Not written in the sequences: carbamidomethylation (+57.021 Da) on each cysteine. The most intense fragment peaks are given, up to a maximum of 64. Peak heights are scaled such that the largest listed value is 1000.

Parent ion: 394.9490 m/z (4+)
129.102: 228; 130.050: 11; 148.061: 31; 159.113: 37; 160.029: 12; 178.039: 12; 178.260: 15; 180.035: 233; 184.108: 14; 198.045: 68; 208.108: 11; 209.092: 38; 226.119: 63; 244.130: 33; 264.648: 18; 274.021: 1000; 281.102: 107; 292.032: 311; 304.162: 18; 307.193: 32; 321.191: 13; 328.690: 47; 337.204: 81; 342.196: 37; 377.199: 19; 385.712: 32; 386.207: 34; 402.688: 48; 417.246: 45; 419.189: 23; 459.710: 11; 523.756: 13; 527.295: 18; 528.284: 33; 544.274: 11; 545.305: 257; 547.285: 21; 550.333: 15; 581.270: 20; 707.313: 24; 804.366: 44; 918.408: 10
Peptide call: TKSVDKNPCKDRE
Assignment confidence: probable, 90%
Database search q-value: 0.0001
Peak assignments:
- 130.05: y1-18
- 148.06: y1
- 304.16: y2
- 402.69: y6^2
- 419.19: y3
- 459.71: y7^2
- 523.76: y8^2
- 547.29: y4
- 581.27: y9^2
- 707.31: y5
- 804.37: y6
- 918.41: y7

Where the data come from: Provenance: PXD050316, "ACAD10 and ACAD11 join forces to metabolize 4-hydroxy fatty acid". The sample is from Homo sapiens. Sample conditions: material: cell lysate affinity pull-down; extract: anti-HA pull-down. Protease: Glu-C. Tandem mass spectra were obtained on Orbitrap Fusion Lumos by means of HCD fragmentation.